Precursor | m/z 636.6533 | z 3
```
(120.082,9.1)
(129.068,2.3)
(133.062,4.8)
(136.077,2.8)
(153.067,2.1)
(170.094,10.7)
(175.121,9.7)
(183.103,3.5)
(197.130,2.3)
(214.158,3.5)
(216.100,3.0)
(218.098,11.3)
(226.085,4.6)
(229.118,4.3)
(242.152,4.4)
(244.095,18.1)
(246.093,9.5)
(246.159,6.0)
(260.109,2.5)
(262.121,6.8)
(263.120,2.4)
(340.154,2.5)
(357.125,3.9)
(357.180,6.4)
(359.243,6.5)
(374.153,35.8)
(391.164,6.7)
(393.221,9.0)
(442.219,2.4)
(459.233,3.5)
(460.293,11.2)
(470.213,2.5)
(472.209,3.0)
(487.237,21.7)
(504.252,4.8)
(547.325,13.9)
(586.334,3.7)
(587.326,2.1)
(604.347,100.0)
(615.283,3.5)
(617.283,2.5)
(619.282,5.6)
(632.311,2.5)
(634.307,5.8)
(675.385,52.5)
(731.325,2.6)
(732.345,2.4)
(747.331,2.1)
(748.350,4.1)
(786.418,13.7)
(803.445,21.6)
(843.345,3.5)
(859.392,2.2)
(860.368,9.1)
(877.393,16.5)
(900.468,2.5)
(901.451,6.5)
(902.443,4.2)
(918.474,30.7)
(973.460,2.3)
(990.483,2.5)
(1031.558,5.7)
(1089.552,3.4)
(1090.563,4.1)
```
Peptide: NMQIFNELDQAGSTLAR
Certainty: 99%
Competing matches: none found
Modified residues: none; Precursor error: +9.1 ppm; Explained intensity: 87%; Bond coverage: 15 of 16; From protein: Heme oxygenase 2 (HMOX2, P30519); Protein positions: 230-246; Observed mass: 1906.938 Da; Residues whose order the peaks leave open: N1-M2
Fragment matches:
```
(120.082,9.1) imm F
(129.068,2.3) int AG
(133.062,4.8) ?
(136.077,2.8) ?
(153.067,2.1) ?
(170.094,10.7) ?
(175.121,9.7) y(1)+
(183.103,3.5) ?
(197.130,2.3) ?
(214.158,3.5) int QI-CO
(216.100,3.0) int AGS
(218.098,11.3) a(2)+
(226.085,4.6) int NE-H2O
(229.118,4.3) ?
(242.152,4.4) int QI
(244.095,18.1) int NE
(246.093,9.5) b(2)+
(246.159,6.0) y(2)+
(260.109,2.5) int MQ
(262.121,6.8) int FN
(263.120,2.4) ?
(340.154,2.5) ?
(357.125,3.9) b(3)-NH3+
(357.180,6.4) int NEL
(359.243,6.5) y(3)+
(374.153,35.8) b(3)+
(391.164,6.7) int FNE
(393.221,9.0) y(8)-H2O++
(442.219,2.4) ?
(459.233,3.5) ?
(460.293,11.2) y(4)+
(470.213,2.5) b(4)-NH3+
(472.209,3.0) int NELD
(487.237,21.7) b(4)+
(504.252,4.8) int IFNE
(547.325,13.9) y(5)+
(586.334,3.7) y(6)-H2O+
(587.326,2.1) y(6)-NH3+
(604.347,100.0) y(6)+
(615.283,3.5) ?
(617.283,2.5) b(5)-NH3+
(619.282,5.6) ?
(632.311,2.5) ?
(634.307,5.8) b(5)+
(675.385,52.5) y(7)+
(731.325,2.6) b(6)-NH3+
(732.345,2.4) ?
(747.331,2.1) ?
(748.350,4.1) b(6)+
(786.418,13.7) y(8)-NH3+
(803.445,21.6) y(8)+
(843.345,3.5) ?
(859.392,2.2) b(7)-H2O+
(860.368,9.1) b(7)-NH3+
(877.393,16.5) b(7)+
(900.468,2.5) y(9)-H2O+
(901.451,6.5) y(9)-NH3+
(902.443,4.2) ?
(918.474,30.7) y(9)+
(973.460,2.3) b(8)-NH3+
(990.483,2.5) b(8)+
(1031.558,5.7) y(10)+
(1089.552,3.4) ?
(1090.563,4.1) ?
```

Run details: The material is from Homo sapiens. The fragments were produced by HCD.